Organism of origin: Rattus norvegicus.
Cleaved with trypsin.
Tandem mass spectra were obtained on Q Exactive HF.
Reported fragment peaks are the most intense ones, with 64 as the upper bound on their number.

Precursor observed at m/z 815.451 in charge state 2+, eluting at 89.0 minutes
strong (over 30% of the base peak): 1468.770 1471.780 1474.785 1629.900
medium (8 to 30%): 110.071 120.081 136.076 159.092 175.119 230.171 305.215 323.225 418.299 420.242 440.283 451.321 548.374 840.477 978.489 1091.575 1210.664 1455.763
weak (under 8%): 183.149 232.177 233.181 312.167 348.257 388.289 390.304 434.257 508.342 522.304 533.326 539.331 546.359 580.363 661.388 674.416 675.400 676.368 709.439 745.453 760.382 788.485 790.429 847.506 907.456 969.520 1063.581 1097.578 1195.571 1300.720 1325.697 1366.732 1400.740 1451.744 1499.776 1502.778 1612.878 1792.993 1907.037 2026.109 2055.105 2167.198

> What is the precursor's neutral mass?
First m/z − 1.00728, then × 2: 1628.887 Da.

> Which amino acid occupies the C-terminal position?
Arginine, written R.

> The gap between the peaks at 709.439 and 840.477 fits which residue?
Here the gap is 131.038, a match for methionine (M) with its residue mass of 131.040.

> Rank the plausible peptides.
(+304.21)-DLQEMGIPLGPR
ID confidence: very strong

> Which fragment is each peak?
{"prec+": 1629.900, "y11+": 1210.664, "b6+": 978.489, "tag ion": 305.215, "b1+": 420.242, "b7+": 1091.575, "y8+": 840.477, "y1+": 175.119, "y5+": 539.331, "y5-NH3+": 522.304, "y10+": 1097.578, "y9+": 969.520, "b4+": 790.429, "y3-NH3+": 312.167, "b2+": 533.326, "b3+": 661.388, "y7+": 709.439, "a7+": 1063.581}